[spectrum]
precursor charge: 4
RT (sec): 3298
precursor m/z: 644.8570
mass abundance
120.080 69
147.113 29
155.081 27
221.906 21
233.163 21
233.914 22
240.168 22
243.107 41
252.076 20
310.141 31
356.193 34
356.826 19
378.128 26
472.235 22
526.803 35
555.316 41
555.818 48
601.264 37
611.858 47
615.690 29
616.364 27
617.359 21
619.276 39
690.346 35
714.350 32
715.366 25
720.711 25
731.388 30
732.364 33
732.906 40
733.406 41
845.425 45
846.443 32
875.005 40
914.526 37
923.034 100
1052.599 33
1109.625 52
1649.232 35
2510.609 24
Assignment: QITEM[Oxidation]LPGILNQLGPESLTHLKK [0.90]
Formula: C114H194N30O35S | Theoretical neutral mass: 2575.4044 Da | Intensity explained: 59% | Bonds covered: 8 of 22 | From protein: Transcription factor BTF3 homolog (icd-1, Q18885) | Measured neutral mass: 2575.399 Da
Identified fragments: 147.113 y1, 1052.599 y9, 526.803 y9(2+), 1109.625 y10, 555.316 y10(2+), 611.858 y11(2+), 732.906 y13(2+), 923.034 y17(2+), 615.690 y17(3+), 472.235 b4, 619.276 b5, 732.364 b6, 914.526 y17-17(2+), 601.264 b5-18, 714.350 b6-18, 155.081 int. PG, 243.107 int. NQ, 356.193 int. LNQ, 378.128 int. TEM[Oxidation], 555.818 y10(2+)+i, 733.406 y13(2+)+i

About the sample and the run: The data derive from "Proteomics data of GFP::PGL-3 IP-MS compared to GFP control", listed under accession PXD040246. The specimen is from Caenorhabditis elegans. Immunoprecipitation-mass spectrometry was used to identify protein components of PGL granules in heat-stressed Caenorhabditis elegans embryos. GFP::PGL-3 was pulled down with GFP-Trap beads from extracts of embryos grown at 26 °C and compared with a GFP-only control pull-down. Sample details: material: embryos; treatment: heat stress (26 °C); extract: GFP-Trap immunoprecipitation. Digestion protease: trypsin. The peptide ions were fragmented by HCD; the mass spectrometer was Orbitrap Exploris 480.